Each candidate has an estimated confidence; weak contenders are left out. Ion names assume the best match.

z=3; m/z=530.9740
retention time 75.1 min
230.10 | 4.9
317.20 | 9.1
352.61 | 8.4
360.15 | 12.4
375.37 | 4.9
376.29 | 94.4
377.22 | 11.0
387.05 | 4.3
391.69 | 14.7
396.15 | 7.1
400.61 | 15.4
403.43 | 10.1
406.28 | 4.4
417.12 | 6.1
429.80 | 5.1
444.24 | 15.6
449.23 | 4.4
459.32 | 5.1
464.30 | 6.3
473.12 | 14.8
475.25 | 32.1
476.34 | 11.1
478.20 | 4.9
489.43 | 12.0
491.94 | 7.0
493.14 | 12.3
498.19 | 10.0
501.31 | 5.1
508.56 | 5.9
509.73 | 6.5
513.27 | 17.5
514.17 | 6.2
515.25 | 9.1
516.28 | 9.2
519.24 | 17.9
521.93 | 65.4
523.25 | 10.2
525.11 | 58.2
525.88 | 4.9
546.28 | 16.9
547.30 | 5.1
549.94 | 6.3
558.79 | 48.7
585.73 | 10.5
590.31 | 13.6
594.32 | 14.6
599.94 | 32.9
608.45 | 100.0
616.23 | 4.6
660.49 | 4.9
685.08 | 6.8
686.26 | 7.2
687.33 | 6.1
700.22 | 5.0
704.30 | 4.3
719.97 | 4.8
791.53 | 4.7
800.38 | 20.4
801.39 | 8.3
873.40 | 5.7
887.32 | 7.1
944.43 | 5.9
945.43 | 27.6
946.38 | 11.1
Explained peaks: y1 = 376.29, y2 = 475.25, y3 = 590.31, y4 = 704.30, y4(2+) = 352.61, y5(2+) = 396.15, b5 = 800.38, b5(2+) = 400.61, b7(2+) = 501.31, b8(2+) = 558.79, b9(2+) = 608.45, b5-H2O(2+) = 391.69, a2 or b6(2+) = 444.24, prec-H2O(3+) = 525.11, y1+i = 377.22, y2+i = 476.34, b5+i = 801.39
Likeliest peptide: (+229.16)-ELQSLSNDVK(+229.16), almost certain
Modified residues: a TMT 6/10/11-plex tag on the N-terminus and a TMT 6/10/11-plex tag on K10; Chemical formula: C63[13C]8H121N15[15N]2O23; Share of listed intensity explained: 49%; Bonds covered: 5 of 9; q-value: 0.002; Source protein: Multimerin-2 (MMRN2, Q9H8L6); Position in protein: 700-709; Protein's organism: Homo sapiens; Neutral mass: 1589.900 Da; Residues the ladder does not order: E1-L5

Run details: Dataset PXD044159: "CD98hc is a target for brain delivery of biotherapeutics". The origin of the sample is Homo sapiens. The protein sample was treated with trypsin for digestion. The peptide ions were fragmented by CID; the mass spectrometer was Orbitrap Fusion. Fragment masses are of low resolution, good to about 0.5 m/z.